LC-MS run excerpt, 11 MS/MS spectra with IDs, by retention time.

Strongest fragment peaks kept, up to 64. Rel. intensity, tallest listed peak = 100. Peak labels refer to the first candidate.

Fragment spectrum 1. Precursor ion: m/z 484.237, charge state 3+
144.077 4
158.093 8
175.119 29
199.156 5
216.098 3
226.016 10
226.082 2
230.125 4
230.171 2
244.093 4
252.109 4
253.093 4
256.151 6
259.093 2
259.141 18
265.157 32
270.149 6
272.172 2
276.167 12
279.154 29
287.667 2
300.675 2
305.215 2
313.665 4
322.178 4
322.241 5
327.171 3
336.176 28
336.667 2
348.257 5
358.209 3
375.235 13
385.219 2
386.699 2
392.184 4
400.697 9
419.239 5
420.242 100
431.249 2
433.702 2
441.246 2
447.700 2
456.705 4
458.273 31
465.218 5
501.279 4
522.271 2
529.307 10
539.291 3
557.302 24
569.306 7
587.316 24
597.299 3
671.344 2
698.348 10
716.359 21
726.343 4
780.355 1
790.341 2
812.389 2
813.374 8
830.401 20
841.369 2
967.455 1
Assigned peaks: 175.119 [y1 +R]; 276.167 [y2 +T]; 375.235 [y3 +V]; 522.271 [y4 +M[+15.9949]]; 780.355 [y6 +EE]; 447.700 [y7²⁺ +N]; 420.242 [b1 +[+304.2071]-D]; 557.302 [b2 +H]; 279.154 [b2²⁺]; 671.344 [b3 +N]; 336.176 [b3²⁺]; 400.697 [b4²⁺ +E]; 465.218 [b5²⁺ +E]; 158.093 [y1-NH3]; 259.141 [y2-NH3]; 358.209 [y3-NH3]; 458.273 [y4-CH4SO]; 587.316 [y5-CH4SO]; 716.359 [y6-CH4SO]; 830.401 [y7-CH4SO]; 967.455 [y8-CH4SO]; 539.291 [b2-H2O]; 270.149 [b2-H2O²⁺]; 327.171 [b3-H2O²⁺]; 392.184 [b4-NH3²⁺]; 456.705 [b5-NH3²⁺]; 529.307 [a2]; 216.098 [NE-CO internal]; 226.082 [NE-H2O internal]; 244.093 [NE internal]; 252.109 [HN internal]; 259.093 [EE internal]; 305.215 [tag ion]
What it could be:
  [+304.2071]-DHNEEM[+15.9949]VTR (confidence 99%)
Mods: a TMTpro tag on the N-terminus and oxidation on M6 | Cleavages seen: 8 of 8 | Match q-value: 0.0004 | Species: Rattus norvegicus | Observed mass: 1449.689 Da

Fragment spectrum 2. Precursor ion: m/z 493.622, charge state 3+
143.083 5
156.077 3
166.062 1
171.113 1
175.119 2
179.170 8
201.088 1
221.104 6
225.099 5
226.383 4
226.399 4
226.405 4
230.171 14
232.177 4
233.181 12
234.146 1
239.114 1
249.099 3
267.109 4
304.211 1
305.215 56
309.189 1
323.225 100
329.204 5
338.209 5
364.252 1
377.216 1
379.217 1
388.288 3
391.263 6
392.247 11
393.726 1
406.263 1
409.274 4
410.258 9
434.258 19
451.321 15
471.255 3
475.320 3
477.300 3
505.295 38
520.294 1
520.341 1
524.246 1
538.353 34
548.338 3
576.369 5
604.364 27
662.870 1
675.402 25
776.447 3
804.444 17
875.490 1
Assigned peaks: 451.321 [y1 +K[+304.2071]]; 538.353 [y2 +S]; 338.209 [y3²⁺ +H]; 875.490 [y5 +AE]; 434.258 [b1 +[+304.2071]-E]; 505.295 [b2 +A]; 604.364 [b3 +V]; 675.402 [b4 +A]; 804.444 [b5 +E]; 471.255 [b6²⁺ +H]; 520.341 [y2-H2O]; 329.204 [y3-H2O²⁺]; 393.726 [y4-H2O²⁺]; 406.263 [a1]; 477.300 [a2]; 576.369 [a3]; 776.447 [a5]; 171.113 [AV internal]; 201.088 [AE internal]; 225.099 [HS internal]; 239.114 [EH-CO internal]; 249.099 [EH-H2O internal]; 267.109 [EH internal]; 305.215 [tag ion]
What it could be:
  [+304.2071]-EAVAEHSK[+304.2071] (confidence 99%)
Mods: a TMTpro tag on the N-terminus and a TMTpro tag on K8 | Cleavages seen: 7 of 7 | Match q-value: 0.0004 | Species: Rattus norvegicus | Observed mass: 1477.844 Da

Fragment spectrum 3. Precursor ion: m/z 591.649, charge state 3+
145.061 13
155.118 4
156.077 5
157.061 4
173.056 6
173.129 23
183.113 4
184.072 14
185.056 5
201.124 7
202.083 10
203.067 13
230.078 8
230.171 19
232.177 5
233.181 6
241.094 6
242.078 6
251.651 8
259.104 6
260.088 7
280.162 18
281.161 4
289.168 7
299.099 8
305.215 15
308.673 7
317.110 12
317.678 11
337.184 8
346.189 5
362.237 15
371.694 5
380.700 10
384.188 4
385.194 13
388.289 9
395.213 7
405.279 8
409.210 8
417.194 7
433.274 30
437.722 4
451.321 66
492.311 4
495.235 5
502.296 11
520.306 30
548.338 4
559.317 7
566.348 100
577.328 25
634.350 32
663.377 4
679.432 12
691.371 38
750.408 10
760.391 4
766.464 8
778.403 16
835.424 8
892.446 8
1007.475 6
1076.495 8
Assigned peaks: 451.321 [y1 +K[+304.2071]]; 566.348 [y2 +D]; 679.432 [y3 +L]; 766.464 [y4 +S]; 362.237 [b1 +[+304.2071]-G]; 433.274 [b2 +A]; 520.306 [b3 +S]; 577.328 [b4 +G]; 634.350 [b5 +G]; 691.371 [b6 +G]; 778.403 [b7 +S]; 835.424 [b8 +G]; 892.446 [b9 +G]; 1007.475 [b10 +D]; 548.338 [y2-H2O]; 502.296 [b3-H2O]; 559.317 [b4-H2O]; 760.391 [b7-H2O]; 1076.495 [b11-H2O]; 405.279 [a2]; 492.311 [a3]; 663.377 [a6]; 750.408 [a7]; 145.061 [SG internal]; 173.056 [GD internal]; 173.129 [SL-CO internal]; 183.113 [SL-H2O internal]; 184.072 [SGG-H2O internal]; 185.056 [DS-H2O internal]; 201.124 [SL internal]; 202.083 [SGG internal]; 203.067 [DS internal]; 230.078 [GGD internal]; 242.078 [GDS-H2O internal]; 259.104 [SGGG internal]; 260.088 [GDS internal]; 317.110 [SGGD internal]; 305.215 [tag ion]
What it could be:
  [+304.2071]-GASGGGSGGDSLDK[+304.2071] (confidence 99%)
Mods: a TMTpro tag on the N-terminus and a TMTpro tag on K14 | Cleavages seen: 13 of 13 | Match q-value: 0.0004 | Species: Rattus norvegicus | Observed mass: 1771.925 Da

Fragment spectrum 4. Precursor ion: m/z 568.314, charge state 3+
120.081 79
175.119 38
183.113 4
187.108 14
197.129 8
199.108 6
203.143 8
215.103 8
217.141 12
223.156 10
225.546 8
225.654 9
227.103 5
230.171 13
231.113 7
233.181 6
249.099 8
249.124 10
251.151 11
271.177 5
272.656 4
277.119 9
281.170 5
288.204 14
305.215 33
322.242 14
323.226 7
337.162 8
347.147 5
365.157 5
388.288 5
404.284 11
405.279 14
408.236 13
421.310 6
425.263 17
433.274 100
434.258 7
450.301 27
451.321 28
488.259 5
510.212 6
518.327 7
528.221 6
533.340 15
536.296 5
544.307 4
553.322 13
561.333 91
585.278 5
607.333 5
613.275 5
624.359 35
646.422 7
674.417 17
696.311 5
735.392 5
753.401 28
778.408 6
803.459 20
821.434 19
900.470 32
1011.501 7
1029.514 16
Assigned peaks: 175.119 [y1 +R]; 288.204 [y2 +I]; 425.263 [y3 +H]; 553.322 [y4 +Q]; 624.359 [y5 +A]; 753.401 [y6 +E]; 900.470 [y7 +F]; 1029.514 [y8 +E]; 433.274 [b1 +[+304.2071]-Q]; 561.333 [b2 +Q]; 674.417 [b3 +L]; 803.459 [b4 +E]; 271.177 [y2-NH3]; 408.236 [y3-NH3]; 536.296 [y4-NH3]; 607.333 [y5-NH3]; 735.392 [y6-H2O]; 1011.501 [y8-H2O]; 544.307 [b2-NH3]; 405.279 [a1]; 533.340 [a2]; 646.422 [a3]; 223.156 [HI-CO internal]; 249.124 [EF-CO internal]; 251.151 [HI internal]; 277.119 [EF internal]; 337.162 [AQH internal]; 120.081 [imm(F)]; 305.215 [tag ion]
What it could be:
  [+304.2071]-QQLEFEAQHIR (confidence 99%)
Mods: a TMTpro tag on the N-terminus | Cleavages seen: 10 of 10 | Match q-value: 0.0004 | Species: Rattus norvegicus | Observed mass: 1701.920 Da

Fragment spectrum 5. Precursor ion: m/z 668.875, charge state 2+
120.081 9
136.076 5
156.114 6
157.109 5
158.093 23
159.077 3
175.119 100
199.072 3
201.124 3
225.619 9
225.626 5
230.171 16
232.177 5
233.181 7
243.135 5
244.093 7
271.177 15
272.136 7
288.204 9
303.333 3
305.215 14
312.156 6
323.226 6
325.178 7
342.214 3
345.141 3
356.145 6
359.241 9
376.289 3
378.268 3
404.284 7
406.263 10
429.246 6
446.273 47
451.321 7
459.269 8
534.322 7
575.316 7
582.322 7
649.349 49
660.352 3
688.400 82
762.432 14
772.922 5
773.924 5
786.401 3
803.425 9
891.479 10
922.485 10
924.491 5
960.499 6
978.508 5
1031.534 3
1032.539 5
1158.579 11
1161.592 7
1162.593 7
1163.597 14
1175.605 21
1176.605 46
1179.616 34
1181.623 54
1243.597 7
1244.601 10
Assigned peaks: 175.119 [y1 +R]; 288.204 [y2 +L]; 359.241 [y3 +A]; 446.273 [y4 +S]; 575.316 [y5 +E]; 688.400 [y6 +L]; 803.425 [y7 +D]; 406.263 [b1 +[+304.2071]-T]; 534.322 [b2 +Q]; 649.349 [b3 +D]; 762.432 [b4 +L]; 891.479 [b5 +E]; 978.508 [b6 +S]; 157.109 [y1-H2O]; 158.093 [y1-NH3]; 271.177 [y2-NH3]; 342.214 [y3-NH3]; 429.246 [y4-NH3]; 786.401 [y7-NH3]; 960.499 [b6-H2O]; 1031.534 [b7-H2O]; 378.268 [a1]; 159.077 [SA internal]; 243.135 [LE internal]; 244.093 [QD internal]; 305.215 [tag ion]
What it could be:
  [+304.2071]-TQDLESALR (confidence 99%)
Mods: a TMTpro tag on the N-terminus | Cleavages seen: 8 of 8 | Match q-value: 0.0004 | Species: Rattus norvegicus | Observed mass: 1335.735 Da

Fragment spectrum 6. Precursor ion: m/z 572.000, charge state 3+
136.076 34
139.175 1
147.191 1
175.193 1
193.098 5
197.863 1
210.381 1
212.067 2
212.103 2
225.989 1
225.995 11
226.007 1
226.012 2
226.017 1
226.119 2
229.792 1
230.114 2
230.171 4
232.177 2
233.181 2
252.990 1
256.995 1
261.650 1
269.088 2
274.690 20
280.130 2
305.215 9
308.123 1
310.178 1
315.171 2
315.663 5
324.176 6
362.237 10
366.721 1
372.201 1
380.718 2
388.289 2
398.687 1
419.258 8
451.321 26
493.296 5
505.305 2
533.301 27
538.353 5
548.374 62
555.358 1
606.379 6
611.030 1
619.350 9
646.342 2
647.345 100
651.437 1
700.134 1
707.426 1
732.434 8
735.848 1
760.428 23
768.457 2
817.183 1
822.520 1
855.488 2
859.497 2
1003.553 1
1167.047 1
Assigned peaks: 451.321 [y1 +K[+304.2071]]; 548.374 [y2 +P]; 274.690 [y2²⁺]; 768.457 [y4 +GY]; 855.488 [y5 +S]; 362.237 [b1 +[+304.2071]-G]; 419.258 [b2 +G]; 533.301 [b3 +N]; 647.345 [b4 +N]; 760.428 [b5 +L]; 859.497 [b6 +V]; 1003.553 [b8 +SG]; 505.305 [a3]; 619.350 [a4]; 732.434 [a5]; 308.123 [SGY internal]; 136.076 [imm(Y)]; 305.215 [tag ion]
What it could be:
  [+304.2071]-GGNNLVSGYPK[+304.2071] (confidence 99%)
Mods: a TMTpro tag on the N-terminus and a TMTpro tag on K11 | Cleavages seen: 10 of 10 | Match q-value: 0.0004 | Species: Rattus norvegicus | Observed mass: 1712.978 Da

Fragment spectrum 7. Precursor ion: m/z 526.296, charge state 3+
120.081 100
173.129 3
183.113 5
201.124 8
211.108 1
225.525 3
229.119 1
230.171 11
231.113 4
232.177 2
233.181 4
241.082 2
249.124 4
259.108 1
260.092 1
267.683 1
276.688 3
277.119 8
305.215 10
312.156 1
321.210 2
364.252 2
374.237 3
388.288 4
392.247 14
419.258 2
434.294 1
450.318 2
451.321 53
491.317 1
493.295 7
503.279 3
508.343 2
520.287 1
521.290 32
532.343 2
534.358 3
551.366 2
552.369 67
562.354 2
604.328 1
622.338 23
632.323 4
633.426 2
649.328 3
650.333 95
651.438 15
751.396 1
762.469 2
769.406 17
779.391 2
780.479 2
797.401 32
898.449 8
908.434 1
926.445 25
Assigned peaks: 451.321 [y1 +K[+304.2071]]; 552.369 [y2 +T]; 276.688 [y2²⁺]; 651.438 [y3 +V]; 780.479 [y4 +E]; 392.247 [b1 +[+304.2071]-S]; 521.290 [b2 +E]; 650.333 [b3 +E]; 797.401 [b4 +F]; 926.445 [b5 +E]; 434.294 [y1-NH3]; 534.358 [y2-H2O]; 267.683 [y2-H2O²⁺]; 633.426 [y3-H2O]; 762.469 [y4-H2O]; 503.279 [b2-H2O]; 632.323 [b3-H2O]; 779.391 [b4-H2O]; 908.434 [b5-H2O]; 364.252 [a1]; 493.295 [a2]; 622.338 [a3]; 769.406 [a4]; 898.449 [a5]; 173.129 [VT-CO internal]; 183.113 [VT-H2O internal]; 201.124 [VT internal]; 211.108 [EV-H2O internal]; 229.119 [EV internal]; 249.124 [EF-CO internal]; 259.108 [EF-H2O internal]; 277.119 [EF internal]; 120.081 [imm(F)]; 305.215 [tag ion]
What it could be:
  [+304.2071]-SEEFEVTK[+304.2071] (confidence 99%)
Mods: a TMTpro tag on the N-terminus and a TMTpro tag on K8 | Cleavages seen: 7 of 7 | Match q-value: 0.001 | Species: Rattus norvegicus | Observed mass: 1575.866 Da

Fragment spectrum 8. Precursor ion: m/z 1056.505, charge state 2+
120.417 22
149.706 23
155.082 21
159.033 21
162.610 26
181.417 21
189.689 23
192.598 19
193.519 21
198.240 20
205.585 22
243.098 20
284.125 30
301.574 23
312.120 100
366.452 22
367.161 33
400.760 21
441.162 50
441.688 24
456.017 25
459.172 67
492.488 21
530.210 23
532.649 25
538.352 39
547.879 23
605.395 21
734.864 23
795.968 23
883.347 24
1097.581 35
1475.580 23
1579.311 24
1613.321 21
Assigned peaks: 538.352 [y2 +SK[+304.2071]]; 1097.581 [y7]; 243.098 [b2 +[+42.0106]-AE]; 459.172 [b4 +SE]; 530.210 [b5 +A]; 312.120 [b3-H2O]; 441.162 [b4-H2O]; 284.125 [PGE internal]
What it could be:
  [+42.0106]-AESEAETPGTPGEFESK[+304.2071] (confidence 90%)
Mods: acetylation on the N-terminus and a TMTpro tag on K17 | Cleavages seen: 5 of 16 | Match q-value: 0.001 | Species: Rattus norvegicus | Observed mass: 2110.995 Da

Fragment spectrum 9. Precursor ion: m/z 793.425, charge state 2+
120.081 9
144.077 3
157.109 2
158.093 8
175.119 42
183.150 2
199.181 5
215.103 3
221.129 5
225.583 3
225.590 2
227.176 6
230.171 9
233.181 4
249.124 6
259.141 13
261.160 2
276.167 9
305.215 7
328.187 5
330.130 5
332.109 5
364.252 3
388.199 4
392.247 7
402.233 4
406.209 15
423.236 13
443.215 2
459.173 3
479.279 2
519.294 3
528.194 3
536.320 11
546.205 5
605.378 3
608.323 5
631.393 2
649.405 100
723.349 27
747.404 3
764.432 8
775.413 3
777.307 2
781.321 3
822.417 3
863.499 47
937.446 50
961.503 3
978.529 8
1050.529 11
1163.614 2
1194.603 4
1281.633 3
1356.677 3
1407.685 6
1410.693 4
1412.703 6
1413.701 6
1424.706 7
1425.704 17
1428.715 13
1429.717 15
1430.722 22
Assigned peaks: 175.119 [y1 +R]; 276.167 [y2 +T]; 423.236 [y3 +F]; 536.320 [y4 +I]; 649.405 [y5 +I]; 764.432 [y6 +D]; 863.499 [y7 +V]; 978.529 [y8 +D]; 1194.603 [y10 +SE]; 392.247 [b1 +[+304.2071]-S]; 479.279 [b2 +S]; 608.323 [b3 +E]; 723.349 [b4 +D]; 822.417 [b5 +V]; 937.446 [b6 +D]; 1050.529 [b7 +I]; 1163.614 [b8 +I]; 157.109 [y1-H2O]; 158.093 [y1-NH3]; 259.141 [y2-NH3]; 406.209 [y3-NH3]; 519.294 [y4-NH3]; 631.393 [y5-H2O]; 747.404 [y6-NH3]; 961.503 [y8-NH3]; 364.252 [a1]; 199.181 [II-CO internal]; 215.103 [DV internal]; 221.129 [FT-CO internal]; 227.176 [II internal]; 249.124 [FT internal]; 261.160 [IF internal]; 328.187 [VDI internal]; 330.130 [DVD internal]; 332.109 [SED internal]; 443.215 [DVDI internal]; 459.173 [EDVD internal]; 120.081 [imm(F)]; 305.215 [tag ion]
What it could be:
  [+304.2071]-SSEDVDIIFTR (confidence 99%)
Mods: a TMTpro tag on the N-terminus | Cleavages seen: 10 of 10 | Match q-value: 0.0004 | Species: Rattus norvegicus | Observed mass: 1584.835 Da

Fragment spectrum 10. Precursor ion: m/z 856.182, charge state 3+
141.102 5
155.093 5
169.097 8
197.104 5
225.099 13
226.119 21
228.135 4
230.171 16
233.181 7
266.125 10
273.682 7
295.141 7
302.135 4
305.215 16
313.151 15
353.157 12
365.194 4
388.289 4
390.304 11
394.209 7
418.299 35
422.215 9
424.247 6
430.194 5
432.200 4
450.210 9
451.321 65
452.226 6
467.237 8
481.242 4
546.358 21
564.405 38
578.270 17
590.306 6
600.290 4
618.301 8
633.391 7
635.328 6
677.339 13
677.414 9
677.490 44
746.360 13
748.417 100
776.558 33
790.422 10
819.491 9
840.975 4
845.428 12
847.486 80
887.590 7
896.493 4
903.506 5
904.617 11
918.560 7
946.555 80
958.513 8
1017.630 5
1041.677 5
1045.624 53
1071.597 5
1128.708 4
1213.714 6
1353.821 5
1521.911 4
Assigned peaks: 451.321 [y1 +K[+304.2071]]; 564.405 [y2 +I]; 677.490 [y3 +L]; 776.558 [y4 +V]; 904.617 [y5 +Q]; 1041.677 [y6 +H]; 1128.708 [y7 +S]; 1353.821 [y9 +PQ]; 677.414 [y9²⁺]; 1521.911 [y11 +PA]; 418.299 [b1 +[+304.2071]-L]; 546.358 [b2 +Q]; 633.391 [b3 +S]; 748.417 [b4 +D]; 847.486 [b5 +V]; 946.555 [b6 +V]; 1045.624 [b7 +V]; 1213.714 [b9 +PA]; 887.590 [y5-NH3]; 390.304 [a1]; 819.491 [a5]; 918.560 [a6]; 1017.630 [a7]; 141.102 [PA-CO internal]; 169.097 [PA internal]; 197.104 [SH-CO internal]; 225.099 [SH internal]; 226.119 [PQ internal]; 228.135 [QV internal]; 266.125 [HQ internal]; 295.141 [PQS-H2O internal]; 302.135 [SDV internal]; 313.151 [PQS internal]; 353.157 [QSH internal]; 365.194 [HQV internal]; 394.209 [PAPQ internal]; 430.194 [QSDV internal]; 450.210 [PQSH internal]; 452.226 [SHQV internal]; 481.242 [PAPQS internal]; 578.270 [PQSHQ internal]; 618.301 [PAPQSH internal]; 677.339 [PQSHQV internal]; 305.215 [tag ion]
What it could be:
  [+304.2071]-LQSDVVVPAPQSHQVLIK[+304.2071] (confidence 99%)
Mods: a TMTpro tag on the N-terminus and a TMTpro tag on K18 | Cleavages seen: 15 of 17 | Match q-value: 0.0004 | Species: Rattus norvegicus | Observed mass: 2565.524 Da

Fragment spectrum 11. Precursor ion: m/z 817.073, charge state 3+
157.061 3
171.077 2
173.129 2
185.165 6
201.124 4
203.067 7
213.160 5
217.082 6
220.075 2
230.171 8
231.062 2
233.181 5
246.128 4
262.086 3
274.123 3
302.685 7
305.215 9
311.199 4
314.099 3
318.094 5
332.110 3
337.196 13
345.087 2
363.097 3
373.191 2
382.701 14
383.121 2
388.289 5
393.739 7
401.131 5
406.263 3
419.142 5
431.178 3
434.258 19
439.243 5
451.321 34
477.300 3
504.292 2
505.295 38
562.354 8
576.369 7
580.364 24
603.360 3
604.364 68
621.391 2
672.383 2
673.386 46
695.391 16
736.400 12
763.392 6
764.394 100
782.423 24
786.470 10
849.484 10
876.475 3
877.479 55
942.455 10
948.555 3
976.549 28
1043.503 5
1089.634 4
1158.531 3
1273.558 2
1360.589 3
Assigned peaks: 451.321 [y1 +K[+304.2071]]; 580.364 [y2 +E]; 695.391 [y3 +D]; 782.423 [y4 +S]; 942.455 [y5 +C[+57.0215]]; 1043.503 [y6 +T]; 1158.531 [y7 +D]; 1273.558 [y8 +D]; 1360.589 [y9 +S]; 434.258 [b1 +[+304.2071]-E]; 505.295 [b2 +A]; 604.364 [b3 +V]; 764.394 [b4 +C[+57.0215]]; 877.479 [b5 +I]; 976.549 [b6 +V]; 1089.634 [b7 +L]; 562.354 [y2-H2O]; 406.263 [a1]; 477.300 [a2]; 576.369 [a3]; 736.400 [a4]; 849.484 [a5]; 948.555 [a6]; 173.129 [LS-CO internal]; 185.165 [IV-CO internal]; 201.124 [LS internal]; 203.067 [SD internal]; 213.160 [IV internal]; 217.082 [DT internal]; 231.062 [DD internal]; 246.128 [C[+57.0215]I-CO internal]; 262.086 [TC[+57.0215] internal]; 274.123 [C[+57.0215]I internal]; 314.099 [DDT-H2O internal]; 318.094 [SDD internal]; 332.110 [DDT internal]; 345.087 [C[+57.0215]SD-H2O internal]; 363.097 [C[+57.0215]SD internal]; 373.191 [VC[+57.0215]I internal]; 419.142 [SDDT internal]; 431.178 [LSDD internal]; 305.215 [tag ion]
What it could be:
  [+304.2071]-EAVC[+57.0215]IVLSDDTC[+57.0215]SDEK[+304.2071] (confidence 99%)
Mods: a TMTpro tag on the N-terminus, carbamidomethylation on C4, carbamidomethylation on C12 and a TMTpro tag on K16 | Cleavages seen: 15 of 15 | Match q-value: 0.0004 | Species: Rattus norvegicus | Observed mass: 2448.197 Da

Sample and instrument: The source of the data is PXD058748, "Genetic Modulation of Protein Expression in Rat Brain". Sample: Rattus norvegicus. The sample: material: whole brain. Proteolytic enzyme: trypsin. Setup: Orbitrap Fusion, HCD.